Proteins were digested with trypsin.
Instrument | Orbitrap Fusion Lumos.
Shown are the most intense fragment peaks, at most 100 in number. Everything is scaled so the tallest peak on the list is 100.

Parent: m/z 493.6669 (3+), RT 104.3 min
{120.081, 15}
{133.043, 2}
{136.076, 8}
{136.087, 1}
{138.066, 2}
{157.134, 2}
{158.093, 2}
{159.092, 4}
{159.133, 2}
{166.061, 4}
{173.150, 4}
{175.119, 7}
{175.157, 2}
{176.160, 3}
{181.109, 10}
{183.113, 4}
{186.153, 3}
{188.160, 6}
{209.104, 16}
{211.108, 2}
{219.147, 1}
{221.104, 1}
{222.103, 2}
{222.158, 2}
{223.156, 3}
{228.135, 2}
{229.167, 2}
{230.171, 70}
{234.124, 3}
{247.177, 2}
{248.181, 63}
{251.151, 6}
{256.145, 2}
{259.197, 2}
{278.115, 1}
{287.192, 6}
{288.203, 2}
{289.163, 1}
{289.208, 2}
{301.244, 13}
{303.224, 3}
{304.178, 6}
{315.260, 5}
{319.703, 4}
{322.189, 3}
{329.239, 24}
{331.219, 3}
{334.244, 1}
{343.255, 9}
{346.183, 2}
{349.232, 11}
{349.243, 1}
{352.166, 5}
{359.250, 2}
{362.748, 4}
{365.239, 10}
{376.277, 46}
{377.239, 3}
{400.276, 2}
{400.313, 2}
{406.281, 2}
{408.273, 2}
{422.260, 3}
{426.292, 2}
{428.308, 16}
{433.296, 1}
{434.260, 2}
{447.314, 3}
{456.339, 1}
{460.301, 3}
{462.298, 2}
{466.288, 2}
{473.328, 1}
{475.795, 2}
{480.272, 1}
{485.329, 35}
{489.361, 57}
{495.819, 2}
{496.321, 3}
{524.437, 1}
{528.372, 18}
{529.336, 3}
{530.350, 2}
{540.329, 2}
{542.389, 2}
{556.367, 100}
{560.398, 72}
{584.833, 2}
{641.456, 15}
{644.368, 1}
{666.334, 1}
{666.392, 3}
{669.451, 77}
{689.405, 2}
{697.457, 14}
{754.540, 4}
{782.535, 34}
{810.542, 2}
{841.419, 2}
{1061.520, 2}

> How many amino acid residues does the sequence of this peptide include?
10 residues long.

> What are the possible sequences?
1. [TMT6plex]-VVGALLHALK[TMT6plex] (99%)

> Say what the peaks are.
376.277 = y1 | 489.361 = y2 | 560.398 = y3 | 697.457 = y4 | 349.232 = y4++ | 810.542 = y5 | 329.239 = b1 | 428.308 = b2 | 485.329 = b3 | 556.367 = b4 | 669.451 = b5 | 782.535 = b6 | 460.301 = b7++ | 495.819 = b8++ | 359.250 = y1-NH3 | 542.389 = y3-H2O | 301.244 = a1 | 400.313 = a2 | 528.372 = a4 | 641.456 = a5 | 754.540 = a6 | 181.109 = HA-CO internal | 209.104 = HA internal | 223.156 = LH-CO internal | 228.135 = VGA internal | 251.151 = LH internal | 322.189 = LHA internal | 230.171 = cleaved tag